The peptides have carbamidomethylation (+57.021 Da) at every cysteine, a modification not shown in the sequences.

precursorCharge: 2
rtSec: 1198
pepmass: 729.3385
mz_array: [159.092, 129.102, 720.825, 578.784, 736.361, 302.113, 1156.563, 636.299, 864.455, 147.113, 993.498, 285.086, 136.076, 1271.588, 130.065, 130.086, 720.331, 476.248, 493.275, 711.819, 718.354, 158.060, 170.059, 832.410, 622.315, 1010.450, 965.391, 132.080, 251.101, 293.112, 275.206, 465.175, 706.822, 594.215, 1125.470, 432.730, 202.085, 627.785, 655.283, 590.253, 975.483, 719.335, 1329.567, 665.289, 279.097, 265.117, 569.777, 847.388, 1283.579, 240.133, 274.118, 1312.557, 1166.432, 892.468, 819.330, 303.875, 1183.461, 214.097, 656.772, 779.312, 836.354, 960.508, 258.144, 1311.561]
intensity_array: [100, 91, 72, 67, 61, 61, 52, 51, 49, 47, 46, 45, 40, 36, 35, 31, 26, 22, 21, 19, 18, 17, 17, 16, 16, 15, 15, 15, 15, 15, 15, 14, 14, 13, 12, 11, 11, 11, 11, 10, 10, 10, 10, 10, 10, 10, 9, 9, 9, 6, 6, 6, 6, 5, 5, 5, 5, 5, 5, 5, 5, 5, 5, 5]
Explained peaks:
| m/z | ion |
|---|---|
| 147.113 | y1 |
| 275.206 | y2 |
| 493.275 | y3 |
| 622.315 | y4 |
| 736.361 | y5 |
| 864.455 | y6 |
| 432.730 | y6 2+ |
| 993.498 | y7 |
| 1156.563 | y8 |
| 578.784 | y8 2+ |
| 1271.588 | y9 |
| 636.299 | y9 2+ |
| 302.113 | b2 |
| 465.175 | b3 |
| 594.215 | b4 |
| 836.354 | b6 |
| 965.391 | b7 |
| 1183.461 | b8 |
| 1311.561 | b9 |
| 129.102 | y1-H2O |
| 130.086 | y1-NH3 |
| 476.248 | y3-NH3 |
| 718.354 | y5-H2O |
| 719.335 | y5-NH3 |
| 975.483 | y7-H2O |
| 569.777 | y8-H2O 2+ |
| 627.785 | y9-NH3 2+ |
| 819.330 | b6-NH3 |
| 1166.432 | b8-NH3 |
| 274.118 | a2 |
| 720.331 | parent-H2O 2+ |
| 720.825 | parent-NH3 2+ |
| 240.133 | internal-EK-H2O |
| 251.101 | internal-DY-CO |
| 258.144 | internal-EK |
| 265.117 | internal-YE-CO |
| 279.097 | internal-DY |
| 293.112 | internal-YE |
| 590.253 | internal-KNEW(diox) |
| 136.076 | immonium Y |
| 159.092 | immonium W |
| 1312.557 | b9 M+1 |
Best candidate: WDYEKNEW(diox)KK
Reliability: fairly confident
PTMs: dioxidation on W8
Calculated monoisotopic mass: 1456.6623 Da
Mass error: +0.1 ppm
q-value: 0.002
Protein: Cytochrome c oxidase subunit 4 isoform 1, mitochondrial (COX4I1, P13073)
Protein positions: 160-169
Protein's organism: Homo sapiens
Measured neutral mass: 1456.662 Da
Residues whose order the peaks leave open: none

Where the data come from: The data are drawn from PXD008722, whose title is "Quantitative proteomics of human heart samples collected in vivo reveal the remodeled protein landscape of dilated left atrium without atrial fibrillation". The specimen is from Homo sapiens. The sample: material: right atrium biopsy; clinical group: mitral valve regurgitation; fraction: 5. Digestion enzyme: trypsin. The fragmentation method was HCD, and the measurements were made on Q Exactive.